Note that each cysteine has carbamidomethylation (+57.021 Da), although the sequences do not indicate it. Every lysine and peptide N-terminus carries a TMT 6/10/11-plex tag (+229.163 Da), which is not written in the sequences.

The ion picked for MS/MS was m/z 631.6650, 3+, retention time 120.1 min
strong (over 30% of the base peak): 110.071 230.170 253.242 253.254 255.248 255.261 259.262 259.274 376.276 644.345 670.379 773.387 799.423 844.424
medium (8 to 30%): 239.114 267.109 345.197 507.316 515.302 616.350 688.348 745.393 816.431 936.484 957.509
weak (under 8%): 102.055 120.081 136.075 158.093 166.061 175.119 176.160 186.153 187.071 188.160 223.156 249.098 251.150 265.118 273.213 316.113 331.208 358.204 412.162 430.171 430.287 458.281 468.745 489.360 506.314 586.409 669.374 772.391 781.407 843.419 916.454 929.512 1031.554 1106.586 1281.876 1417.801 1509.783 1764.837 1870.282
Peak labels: 376.276 -> y1; 507.316 -> y2; 670.379 -> y3; 799.423 -> y4; 936.484 -> y5; 468.745 -> y5²⁺; 345.197 -> b1; 458.281 -> b2; 515.302 -> b3; 644.345 -> b4; 773.387 -> b5; 844.424 -> b6; 957.509 -> b7; 781.407 -> y4-H2O; 1031.554 -> y6-H2O; 430.287 -> a2; 616.350 -> a4; 745.393 -> a5; 816.431 -> a6; 929.512 -> a7; 187.071 -> int GE; 223.156 -> int LH-CO; 239.114 -> int HE-CO; 249.098 -> int HE-H2O; 251.150 -> int LH; 267.109 -> int HE; 316.113 -> int GEE; 412.162 -> int HEY-H2O; 430.171 -> int HEY; 102.055 -> Imm-E; 110.071 -> Imm-H; 136.075 -> Imm-Y; 230.170 -> tag ion
ID: DLGEEALHEYMK [99%]
Modifications: only the fixed ones; Chemical formula: C78[13C]8H135N17[15N]2O26S; Mass error: -1.3 ppm; Bonds covered: 11 of 11; From protein: Formyltetrahydrofolate dehydrogenase (MGAL_10B056809, A0A8B6EE15); Species: Mytilus galloprovincialis; Residues whose order the peaks leave open: none

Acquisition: The origin of the sample is Mytilus galloprovincialis. The enzyme used for digestion was trypsin. Instrument of acquisition: LTQ Orbitrap Elite.